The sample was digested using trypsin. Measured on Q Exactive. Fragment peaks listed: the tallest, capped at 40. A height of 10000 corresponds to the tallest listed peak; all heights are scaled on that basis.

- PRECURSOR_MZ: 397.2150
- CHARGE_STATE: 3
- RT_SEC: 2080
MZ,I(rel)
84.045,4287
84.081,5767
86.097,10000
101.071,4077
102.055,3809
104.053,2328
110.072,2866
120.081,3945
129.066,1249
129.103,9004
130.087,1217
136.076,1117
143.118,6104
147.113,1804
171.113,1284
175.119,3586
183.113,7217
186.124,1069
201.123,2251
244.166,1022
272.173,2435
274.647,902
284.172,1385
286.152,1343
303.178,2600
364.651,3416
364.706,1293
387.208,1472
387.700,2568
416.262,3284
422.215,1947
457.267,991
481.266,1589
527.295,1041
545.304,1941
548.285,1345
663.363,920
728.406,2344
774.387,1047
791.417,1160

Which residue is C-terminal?
Lysine (K).

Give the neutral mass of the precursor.
Taking the proton mass 1.00728 off the m/z and then multiplying by 3 gives 1188.623 Da.

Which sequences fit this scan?
* EVGIQEIHHK	almost certain, 99%

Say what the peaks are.
  84.045 imm(E-18)
  84.081 imm(K-17)
  86.097 imm(L/I)
  101.071 imm(Q)
  102.055 a1
  110.072 imm(H)
  129.103 y1-18
  130.087 y1-17
  147.113 y1
  201.123 a2
  284.172 y2
  387.208 y6-18(2+)
  387.700 y6-17(2+)
  481.266 y8(2+)
  663.363 y5
  774.387 y6-17
  791.417 y6

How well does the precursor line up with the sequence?
The calculated m/z is 397.2157, so the error is -1.6 ppm.